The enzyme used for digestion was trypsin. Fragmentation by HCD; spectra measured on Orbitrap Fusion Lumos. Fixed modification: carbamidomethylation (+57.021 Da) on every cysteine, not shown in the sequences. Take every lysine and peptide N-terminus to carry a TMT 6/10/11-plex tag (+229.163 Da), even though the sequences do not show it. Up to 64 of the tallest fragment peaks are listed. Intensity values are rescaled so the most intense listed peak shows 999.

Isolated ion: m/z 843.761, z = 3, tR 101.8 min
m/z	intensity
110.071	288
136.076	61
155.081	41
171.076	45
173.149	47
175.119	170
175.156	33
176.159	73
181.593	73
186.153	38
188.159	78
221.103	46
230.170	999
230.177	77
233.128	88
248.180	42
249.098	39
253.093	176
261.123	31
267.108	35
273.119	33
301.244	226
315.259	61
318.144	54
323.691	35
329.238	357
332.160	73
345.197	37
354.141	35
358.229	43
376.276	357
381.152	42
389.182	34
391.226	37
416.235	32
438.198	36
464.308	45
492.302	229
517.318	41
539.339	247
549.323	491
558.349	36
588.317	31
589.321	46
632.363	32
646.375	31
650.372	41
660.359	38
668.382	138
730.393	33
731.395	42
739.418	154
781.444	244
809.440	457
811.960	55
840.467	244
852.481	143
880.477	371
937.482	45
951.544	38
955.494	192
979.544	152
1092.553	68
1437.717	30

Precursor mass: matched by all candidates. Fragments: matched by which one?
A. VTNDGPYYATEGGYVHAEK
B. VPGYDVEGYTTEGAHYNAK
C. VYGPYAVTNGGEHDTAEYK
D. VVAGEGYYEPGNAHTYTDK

C.

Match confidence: 0.99
Ion assignments: {"376.276": "y1", "539.339": "y2", "668.382": "y3", "739.418": "y4", "840.467": "y5", "955.494": "y6", "1092.553": "y7", "329.238": "b1", "492.302": "b2", "549.323": "b3", "646.375": "b4", "809.440": "b5", "880.477": "b6", "979.544": "b7", "1437.717": "b12", "650.372": "y3-18", "937.482": "y6-18", "301.244": "a1", "464.308": "a2", "781.444": "a5", "852.481": "a6", "951.544": "a7", "155.081": "int GP", "233.128": "int PY-28", "249.098": "int EH-18", "253.093": "int HD", "261.123": "int PY", "267.108": "int EH", "273.119": "int TNG", "318.144": "int YGP", "332.160": "int PYA", "354.141": "int HDT", "381.152": "int GGEH", "389.182": "int GPYA", "110.071": "H immonium", "136.076": "Y immonium", "230.170": "tag ion"}